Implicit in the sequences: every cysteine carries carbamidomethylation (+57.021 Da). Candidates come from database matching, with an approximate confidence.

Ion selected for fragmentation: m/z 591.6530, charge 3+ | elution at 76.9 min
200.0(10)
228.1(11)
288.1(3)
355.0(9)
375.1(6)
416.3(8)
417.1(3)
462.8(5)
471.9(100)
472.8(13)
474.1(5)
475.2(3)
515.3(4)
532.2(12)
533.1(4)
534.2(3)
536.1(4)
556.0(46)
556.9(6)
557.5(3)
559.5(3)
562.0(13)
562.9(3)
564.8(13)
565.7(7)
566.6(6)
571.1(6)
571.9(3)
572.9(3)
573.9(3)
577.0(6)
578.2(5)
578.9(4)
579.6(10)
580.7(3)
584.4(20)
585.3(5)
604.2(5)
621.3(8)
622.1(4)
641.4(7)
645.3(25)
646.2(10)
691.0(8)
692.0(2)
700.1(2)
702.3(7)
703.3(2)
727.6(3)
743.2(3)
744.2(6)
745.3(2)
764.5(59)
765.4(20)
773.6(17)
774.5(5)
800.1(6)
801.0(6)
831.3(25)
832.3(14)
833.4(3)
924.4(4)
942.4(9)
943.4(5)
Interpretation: none found
Observed mass: 1771.937 Da

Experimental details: Digest: trypsin. These are CID spectra. Fragment m/z values are accurate only to about 0.5.